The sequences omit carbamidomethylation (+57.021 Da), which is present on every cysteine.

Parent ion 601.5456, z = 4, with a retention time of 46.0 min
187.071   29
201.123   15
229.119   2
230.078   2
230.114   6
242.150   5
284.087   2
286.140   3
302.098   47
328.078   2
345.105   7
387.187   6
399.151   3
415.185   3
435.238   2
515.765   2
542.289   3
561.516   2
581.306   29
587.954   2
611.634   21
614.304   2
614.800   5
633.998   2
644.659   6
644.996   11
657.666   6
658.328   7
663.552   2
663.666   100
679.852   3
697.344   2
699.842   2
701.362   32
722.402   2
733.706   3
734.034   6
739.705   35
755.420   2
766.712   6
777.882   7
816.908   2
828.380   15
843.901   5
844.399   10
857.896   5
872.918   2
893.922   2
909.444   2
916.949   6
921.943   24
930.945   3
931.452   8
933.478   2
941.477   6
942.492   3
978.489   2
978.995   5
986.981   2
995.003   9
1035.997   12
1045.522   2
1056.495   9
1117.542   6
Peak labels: y3 (435.238) | y10 2+ (581.306) | y14 2+ (816.908) | y15 3+ (587.954) | y16 2+ (916.949) | y16 3+ (611.634) | y17 3+ (644.659) | y18 2+ (995.003) | y18 3+ (663.666) | y19 3+ (701.362) | y20 3+ (739.705) | b2 (187.071) | b3 (302.098) | b4 (415.185) | y15-NH3 2+ (872.918) | b3-H2O (284.087) | a4 (387.187) | int. DI-CO (201.123) | int. DI (229.119) | int. AGI (242.150) | int. DIG (286.140) | y17 3+ 13C (644.996)
Proposed peptide: DADIGVAEAERDAGIREAECKK (90%)
Molecular formula: C97H163N31O38S | Monoisotopic mass: 2402.1496 Da | Precursor error: +1.5 ppm | Share of listed intensity explained: 64% | Bonds covered: 9 of 21 | Protein match: Flotillin-2 (FLOT2, Q14254) | Protein positions: 178-199

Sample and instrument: Organism: Homo sapiens. Experimental condition: strain: U2OS; extract: His10-SUMO-2 conjugate purification (denaturing). Enzymatic digestion was performed using trypsin. Ions fragmented via HCD.